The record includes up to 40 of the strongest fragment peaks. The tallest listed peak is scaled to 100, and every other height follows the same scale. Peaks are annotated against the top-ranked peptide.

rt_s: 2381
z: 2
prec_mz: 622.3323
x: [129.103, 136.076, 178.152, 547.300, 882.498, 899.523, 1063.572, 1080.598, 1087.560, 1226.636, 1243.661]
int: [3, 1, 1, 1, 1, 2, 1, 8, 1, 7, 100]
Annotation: y8 at 1087.56; b4 at 547.30; b7 at 899.52; b7-17 at 882.50; precursor at 1243.66; imm(Y) at 136.08
Sequence: RVYQPVRYY (90%)
Mods: none | Elemental formula: C59H86N16O14 | Calculated mass: 1242.6509 Da | Matched intensity: 85% | Bonds covered: 3 of 8 | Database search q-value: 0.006 | Protein: Retrotransposon-derived protein PEG10 (PEG10, Q86TG7) | Organism: Homo sapiens | Precursor neutral mass: 1242.650 Da

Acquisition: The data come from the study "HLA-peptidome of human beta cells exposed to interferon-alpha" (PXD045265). This sample is of Homo sapiens origin. Recorded for this sample: strain: ECN90 beta-cell line; material: pancreatic beta cells; treatment: interferon-alpha; fraction: even HPLC fractions pool. The peptides were not produced by a protease digestion step. The peptides were measured on Q Exactive HF.